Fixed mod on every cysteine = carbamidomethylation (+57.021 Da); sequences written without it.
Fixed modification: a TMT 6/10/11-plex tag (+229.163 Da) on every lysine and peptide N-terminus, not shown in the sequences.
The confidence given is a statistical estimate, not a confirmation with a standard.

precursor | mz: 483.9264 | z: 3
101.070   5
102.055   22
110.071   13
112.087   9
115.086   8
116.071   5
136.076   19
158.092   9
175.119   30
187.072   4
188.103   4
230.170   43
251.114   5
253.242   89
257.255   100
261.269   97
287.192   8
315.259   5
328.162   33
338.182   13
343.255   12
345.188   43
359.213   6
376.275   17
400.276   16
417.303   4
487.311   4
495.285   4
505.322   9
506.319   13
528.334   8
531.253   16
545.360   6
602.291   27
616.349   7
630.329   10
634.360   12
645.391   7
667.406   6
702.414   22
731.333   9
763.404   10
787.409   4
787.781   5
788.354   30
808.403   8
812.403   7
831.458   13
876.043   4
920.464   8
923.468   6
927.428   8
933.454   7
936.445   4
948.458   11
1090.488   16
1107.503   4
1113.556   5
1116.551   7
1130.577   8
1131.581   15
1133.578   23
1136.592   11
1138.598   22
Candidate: IYRGEAGEP[+15.9949]GR (more likely than not, 75%)
Neutral mass: 1448.757 Da
Annotated peaks: y1 = 175.119, y3 = 345.188, y5 = 531.253, y6 = 602.291, y7 = 731.333, y8 = 788.354, b1 = 343.255, b2 = 506.319, y1-NH3 = 158.092, y3-NH3 = 328.162, y9-NH3 = 927.428, y10-NH3 = 1090.488, b3-NH3 = 645.391, b4-NH3 = 702.414, b5-NH3 = 831.458, a1 = 315.259, imm. E = 102.055, imm. R-NH3 = 112.087, imm. Y = 136.076, whole tag = 230.170

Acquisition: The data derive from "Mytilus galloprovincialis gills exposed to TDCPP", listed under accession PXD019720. Sample source (organism): Mytilus galloprovincialis. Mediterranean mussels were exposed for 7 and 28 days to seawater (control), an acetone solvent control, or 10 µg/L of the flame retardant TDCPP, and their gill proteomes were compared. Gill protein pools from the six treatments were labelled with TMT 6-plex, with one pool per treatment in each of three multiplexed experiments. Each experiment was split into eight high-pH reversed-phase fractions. Conditions of this sample: run type: fraction series; material: gills; mixed conditions: control, solvent control (acetone) and TDCPP 10 µg/L at 7 and 28 days; extract: high pH reversed-phase peptide fraction; fraction: fraction 2. Enzyme: trypsin. Measurements were performed with LTQ Orbitrap Elite as the instrument.